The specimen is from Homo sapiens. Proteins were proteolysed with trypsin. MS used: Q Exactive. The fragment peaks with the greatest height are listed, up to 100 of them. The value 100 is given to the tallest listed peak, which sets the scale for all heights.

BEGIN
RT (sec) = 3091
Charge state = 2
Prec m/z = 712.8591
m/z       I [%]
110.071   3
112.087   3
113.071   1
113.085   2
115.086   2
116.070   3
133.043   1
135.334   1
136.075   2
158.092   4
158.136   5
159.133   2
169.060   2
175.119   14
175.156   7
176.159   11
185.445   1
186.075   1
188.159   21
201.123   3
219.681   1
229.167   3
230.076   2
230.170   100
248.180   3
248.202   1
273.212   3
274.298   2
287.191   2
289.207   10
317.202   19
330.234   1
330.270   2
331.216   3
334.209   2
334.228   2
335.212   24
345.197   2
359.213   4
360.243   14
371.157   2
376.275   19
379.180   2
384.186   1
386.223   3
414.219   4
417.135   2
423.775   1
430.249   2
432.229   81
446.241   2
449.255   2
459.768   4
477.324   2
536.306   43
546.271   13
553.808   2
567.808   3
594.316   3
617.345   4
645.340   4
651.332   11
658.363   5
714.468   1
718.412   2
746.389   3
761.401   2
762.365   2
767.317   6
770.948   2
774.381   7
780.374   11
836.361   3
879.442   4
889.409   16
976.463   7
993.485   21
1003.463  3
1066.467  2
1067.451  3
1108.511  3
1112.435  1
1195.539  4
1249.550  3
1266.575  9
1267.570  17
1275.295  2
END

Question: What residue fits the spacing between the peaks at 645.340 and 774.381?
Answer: Here the gap is 129.041, a match for glutamate (E) with its residue mass of 129.043.

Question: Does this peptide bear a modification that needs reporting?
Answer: Yes. Modification entry: a TMT 6/10/11-plex tag on the N-terminus, deamidation on N2, carbamidomethylation on C7 and a TMT 6/10/11-plex tag on K8.

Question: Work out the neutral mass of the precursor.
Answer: From (m/z − 1.00728) × 2 we get 1423.704 Da.

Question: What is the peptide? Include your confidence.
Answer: (tmt)-SN(deam)NVEDC(cam)K(tmt)
Confidence in the match: 0.99

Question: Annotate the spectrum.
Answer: 376.275 -> y1, 536.306 -> y2, 651.332 -> y3, 780.374 -> y4, 879.442 -> y5, 993.485 -> y6, 1108.511 -> y7, 317.202 -> b1, 432.229 -> b2, 546.271 -> b3, 645.340 -> b4, 774.381 -> b5, 889.409 -> b6, 762.365 -> y4-H2O, 976.463 -> y6-NH3, 414.219 -> b2-H2O, 289.207 -> a1, 617.345 -> a4, 746.389 -> a5, 230.076 -> internal-N(deam)N, 133.043 -> imm C(cam), 230.170 -> intact tag

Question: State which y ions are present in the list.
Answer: y1, y2, y3, y4, y5, y6 and y7.